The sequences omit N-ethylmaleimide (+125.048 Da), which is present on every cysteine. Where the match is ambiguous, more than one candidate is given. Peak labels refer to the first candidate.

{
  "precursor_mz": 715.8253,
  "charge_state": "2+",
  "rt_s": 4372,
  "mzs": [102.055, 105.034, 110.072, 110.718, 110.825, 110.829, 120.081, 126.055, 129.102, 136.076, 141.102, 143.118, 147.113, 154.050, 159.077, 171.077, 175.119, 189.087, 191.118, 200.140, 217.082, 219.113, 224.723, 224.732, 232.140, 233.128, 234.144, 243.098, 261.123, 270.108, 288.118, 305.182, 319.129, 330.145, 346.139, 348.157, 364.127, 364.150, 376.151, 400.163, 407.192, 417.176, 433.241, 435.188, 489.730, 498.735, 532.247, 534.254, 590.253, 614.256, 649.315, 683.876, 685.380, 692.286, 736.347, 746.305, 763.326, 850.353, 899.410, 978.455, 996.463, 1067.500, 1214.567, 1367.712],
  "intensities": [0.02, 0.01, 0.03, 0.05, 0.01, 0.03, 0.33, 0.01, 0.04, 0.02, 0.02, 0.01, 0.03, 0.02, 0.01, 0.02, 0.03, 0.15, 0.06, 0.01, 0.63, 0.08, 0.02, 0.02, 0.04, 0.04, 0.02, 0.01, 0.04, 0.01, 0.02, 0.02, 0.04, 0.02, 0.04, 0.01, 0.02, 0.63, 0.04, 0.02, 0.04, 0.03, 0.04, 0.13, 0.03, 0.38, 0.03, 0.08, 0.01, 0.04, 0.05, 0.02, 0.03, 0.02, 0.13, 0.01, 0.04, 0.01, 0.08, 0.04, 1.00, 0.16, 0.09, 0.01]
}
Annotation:
  102.055 immonium E
  120.081 immonium F
  129.102 y(1)-H2O
  136.076 immonium Y
  147.113 y(1)
  159.077 internal-AS
  189.087 a(2)
  191.118 internal-FA-CO
  217.082 b(2)
  219.113 internal-FA
  233.128 internal-PY-CO
  234.144 y(2)
  261.123 internal-PY
  305.182 y(3)
  330.145 internal-EFA-H2O
  346.139 b(3)-H2O
  348.157 internal-EFA
  364.150 b(3)
  407.192 a(4)
  417.176 b(4)-H2O
  433.241 y(4)
  435.188 b(4)
  489.730 y(9)-H2O²⁺
  498.735 y(9)²⁺
  534.254 y(10)²⁺
  649.315 y(6)
  692.286 internal-PYSSEQ
  736.347 y(7)
  899.410 y(8)
  978.455 y(9)-H2O
  996.463 y(9)
  1067.500 y(10)
  1214.567 y(11)
Likeliest peptide: SEFAPYSSEQASK 99%
Modifications: none
Matched intensity: 86%
Bond coverage: 10 of 12
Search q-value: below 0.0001
Neutral mass: 1429.636 Da
Residues the ladder does not order: S1-E2, S8-E9

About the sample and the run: Sample: Drosophila melanogaster. Sample conditions: strain: S2R+; material: cells; genotype: control knockdown (lacZ dsRNA). Cleavage enzyme: trypsin. Mass spectrometer: Q Exactive Plus. Fragmentation method: HCD.